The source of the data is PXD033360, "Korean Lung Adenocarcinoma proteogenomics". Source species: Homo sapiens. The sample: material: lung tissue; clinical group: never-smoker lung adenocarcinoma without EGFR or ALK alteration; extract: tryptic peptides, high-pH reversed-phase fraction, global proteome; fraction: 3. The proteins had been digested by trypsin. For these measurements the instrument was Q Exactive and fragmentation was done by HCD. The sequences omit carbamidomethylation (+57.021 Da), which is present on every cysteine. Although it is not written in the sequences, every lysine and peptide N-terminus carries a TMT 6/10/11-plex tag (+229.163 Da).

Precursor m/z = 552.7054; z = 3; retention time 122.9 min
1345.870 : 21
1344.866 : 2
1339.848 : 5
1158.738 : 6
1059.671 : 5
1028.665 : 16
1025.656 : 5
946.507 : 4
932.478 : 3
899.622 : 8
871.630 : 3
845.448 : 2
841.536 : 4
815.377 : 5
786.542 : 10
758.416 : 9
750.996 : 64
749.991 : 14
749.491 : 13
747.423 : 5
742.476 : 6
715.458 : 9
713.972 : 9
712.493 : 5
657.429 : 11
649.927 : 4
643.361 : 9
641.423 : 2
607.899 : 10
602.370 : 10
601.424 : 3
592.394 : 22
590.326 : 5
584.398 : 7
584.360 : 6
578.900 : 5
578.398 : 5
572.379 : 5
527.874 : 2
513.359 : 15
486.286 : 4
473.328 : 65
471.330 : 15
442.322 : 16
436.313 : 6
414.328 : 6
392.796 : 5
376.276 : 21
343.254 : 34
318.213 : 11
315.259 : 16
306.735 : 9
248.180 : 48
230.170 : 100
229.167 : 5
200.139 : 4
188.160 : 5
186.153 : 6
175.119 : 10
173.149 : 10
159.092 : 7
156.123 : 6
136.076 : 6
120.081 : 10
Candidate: LVAAKLEPK - 0.99
Molecular formula: C69[13C]12H141N14[15N]3O18; Calculated monoisotopic mass: 1655.0954 Da; Precursor error: -0.6 ppm; Bond coverage: 8 of 8; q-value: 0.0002; From protein: Transmembrane 9 superfamily member 2 (TM9SF2, Q99805); Protein positions: 230-238; Order not fixed by the main ion series: none
Ions assigned: intact tag 230.170, a1 315.259, b1 343.254, y1 376.276, a2 414.328, b2 442.322, b5^2+ 471.330, y2 473.328, b3 513.359, b6^2+ 527.874, y6^2+ 572.379, y3-H2O 584.360, b4 584.398, b7^2+ 592.394, y3 602.370, y7^2+ 607.899, y8^2+ 657.429, y4 715.458